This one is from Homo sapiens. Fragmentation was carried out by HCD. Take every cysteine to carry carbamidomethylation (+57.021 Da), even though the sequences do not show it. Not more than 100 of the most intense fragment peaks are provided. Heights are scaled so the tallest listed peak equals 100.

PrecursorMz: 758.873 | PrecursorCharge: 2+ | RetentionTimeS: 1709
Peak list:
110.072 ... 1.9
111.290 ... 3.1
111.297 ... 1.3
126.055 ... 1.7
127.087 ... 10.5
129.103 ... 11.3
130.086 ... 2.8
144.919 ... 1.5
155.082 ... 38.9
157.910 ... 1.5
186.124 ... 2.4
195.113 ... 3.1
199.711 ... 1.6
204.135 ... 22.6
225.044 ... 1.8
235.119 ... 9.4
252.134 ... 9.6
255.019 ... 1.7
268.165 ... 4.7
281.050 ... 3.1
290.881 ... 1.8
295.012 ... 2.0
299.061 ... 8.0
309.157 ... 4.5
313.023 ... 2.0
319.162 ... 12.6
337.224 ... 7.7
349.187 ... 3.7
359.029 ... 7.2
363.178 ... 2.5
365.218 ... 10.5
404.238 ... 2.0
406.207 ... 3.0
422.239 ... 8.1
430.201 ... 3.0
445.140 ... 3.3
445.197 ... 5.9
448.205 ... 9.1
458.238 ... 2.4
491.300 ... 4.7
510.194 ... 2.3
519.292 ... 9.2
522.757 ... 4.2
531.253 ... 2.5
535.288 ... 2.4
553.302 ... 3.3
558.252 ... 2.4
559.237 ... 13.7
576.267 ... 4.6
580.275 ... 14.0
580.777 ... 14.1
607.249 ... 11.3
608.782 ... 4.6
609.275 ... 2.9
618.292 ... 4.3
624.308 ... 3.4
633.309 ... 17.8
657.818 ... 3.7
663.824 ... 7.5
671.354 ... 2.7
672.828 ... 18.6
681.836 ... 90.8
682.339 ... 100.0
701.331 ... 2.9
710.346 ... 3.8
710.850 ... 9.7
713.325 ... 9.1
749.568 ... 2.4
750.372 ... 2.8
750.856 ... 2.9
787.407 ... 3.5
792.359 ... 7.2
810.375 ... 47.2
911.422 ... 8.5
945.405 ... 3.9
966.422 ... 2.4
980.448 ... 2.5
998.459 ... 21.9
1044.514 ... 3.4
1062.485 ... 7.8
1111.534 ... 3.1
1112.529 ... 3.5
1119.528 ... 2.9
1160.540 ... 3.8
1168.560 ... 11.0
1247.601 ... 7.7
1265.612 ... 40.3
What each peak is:
y2: 204.14
y3: 319.16
y4: 448.21
y5: 576.27
y6: 713.33
y7: 810.38
y8: 911.42
y9: 998.46
y10: 1111.53
y11: 1168.56
y12: 1265.61
y12 2+: 633.31
y13 2+: 681.84
y14 2+: 710.35
b2: 155.08
b3: 252.13
b4: 349.19
b5: 406.21
b6: 519.29
y1-H2O: 129.10
y1-NH3: 130.09
y2-H2O: 186.12
y5-H2O: 558.25
y5-NH3: 559.24
y7-H2O: 792.36
y9-H2O: 980.45
y12-H2O: 1247.60
y12-H2O 2+: 624.31
y13-H2O 2+: 672.83
a2: 127.09
a6: 491.30
int. PP: 195.11
int. PH: 235.12
int. PGL: 268.17
int. GPPG: 309.16
int. PHQ: 363.18
int. PPGL: 365.22
int. HQED: 510.19
int. PPGLST: 553.30
int. PHQED: 607.25
imm. H: 110.07
y13 2+ 13C: 682.34
y10 13C: 1112.53
Top candidate: PGPPGLSTPHQEDGK 0.99
Modifications: none; Elemental formula: C65H101N19O23; Backbone bonds with an ion: 13 of 14; Source protein: Tumor necrosis factor receptor superfamily member 3 (LTBR, P36941); Residues: 394-408; Organism: Homo sapiens; Neutral mass: 1515.731 Da; Order not shown by the fragments: G14-K15